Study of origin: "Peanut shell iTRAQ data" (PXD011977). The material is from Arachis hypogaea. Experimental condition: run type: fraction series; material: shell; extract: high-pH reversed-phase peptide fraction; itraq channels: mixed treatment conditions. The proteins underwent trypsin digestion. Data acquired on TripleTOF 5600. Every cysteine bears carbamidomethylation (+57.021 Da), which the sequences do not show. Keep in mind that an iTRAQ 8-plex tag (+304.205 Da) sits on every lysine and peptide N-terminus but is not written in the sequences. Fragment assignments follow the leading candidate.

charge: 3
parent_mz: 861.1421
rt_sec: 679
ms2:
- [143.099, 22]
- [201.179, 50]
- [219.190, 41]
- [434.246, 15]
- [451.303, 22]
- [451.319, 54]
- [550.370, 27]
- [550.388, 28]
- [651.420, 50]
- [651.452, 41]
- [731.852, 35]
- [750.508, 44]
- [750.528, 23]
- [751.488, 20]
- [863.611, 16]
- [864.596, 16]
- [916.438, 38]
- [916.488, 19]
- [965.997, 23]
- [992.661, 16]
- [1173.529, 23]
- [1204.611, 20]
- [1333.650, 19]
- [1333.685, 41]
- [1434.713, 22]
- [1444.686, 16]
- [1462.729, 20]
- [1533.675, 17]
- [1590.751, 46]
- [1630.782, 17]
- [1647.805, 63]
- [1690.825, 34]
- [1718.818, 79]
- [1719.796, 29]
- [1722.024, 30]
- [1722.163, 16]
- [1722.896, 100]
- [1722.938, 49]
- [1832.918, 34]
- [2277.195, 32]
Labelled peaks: 451.319 [y1+] | 550.388 [y2+] | 731.852 [b10++] | 750.508 [y4+] | 965.997 [b15++] | 1204.611 [b8+] | 1333.650 [b9+] | 1434.713 [a10+] | 1444.686 [b10-H2O+] | 1462.729 [b10+] | 1590.751 [b11+] | 1630.782 [b12-NH3+] | 1647.805 [b12+] | 1690.825 [a13+] | 1718.818 [b13+]
Putative peptide: NLRGENESEEQGAIVTVK (0.99)
Calculated mass: 2580.3969 Da
Bond coverage: 10 of 17
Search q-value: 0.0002
Stretches of unproven order: N1-S8